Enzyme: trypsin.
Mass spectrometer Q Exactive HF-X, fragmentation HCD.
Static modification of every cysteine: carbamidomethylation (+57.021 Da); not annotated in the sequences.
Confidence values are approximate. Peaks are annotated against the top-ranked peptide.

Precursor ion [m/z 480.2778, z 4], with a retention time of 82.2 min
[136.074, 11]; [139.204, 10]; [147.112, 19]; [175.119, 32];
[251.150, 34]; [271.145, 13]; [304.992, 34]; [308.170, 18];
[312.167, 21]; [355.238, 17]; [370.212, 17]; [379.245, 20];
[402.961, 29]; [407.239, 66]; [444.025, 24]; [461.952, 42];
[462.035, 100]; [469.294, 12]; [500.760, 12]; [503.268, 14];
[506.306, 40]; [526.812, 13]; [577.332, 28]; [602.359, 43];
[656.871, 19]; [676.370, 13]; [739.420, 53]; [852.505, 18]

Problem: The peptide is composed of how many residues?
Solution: 18 residues long.

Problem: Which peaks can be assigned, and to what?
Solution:
y1: 175.119
y5: 602.359
y6: 739.420
y6++: 370.212
y7: 852.505
y9++: 526.812
y10++: 577.332
b2: 251.150
b3: 308.170
b4: 407.239
b5: 506.306
b7-H2O: 676.370
a4: 379.245

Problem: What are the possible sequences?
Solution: {"HLGVVTSATSLIHSLVQR": "confident"}

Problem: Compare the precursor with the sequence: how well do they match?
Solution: m/z calculated: 480.2772. Resulting error: +1.3 ppm.

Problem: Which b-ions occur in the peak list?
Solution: b2, b3, b4 and b5.

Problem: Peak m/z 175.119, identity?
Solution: m/z 175.119 represents y1, namely the last residue (R), charge 1+.

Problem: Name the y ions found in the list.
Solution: y1, y5, y6, y7, y9 and y10.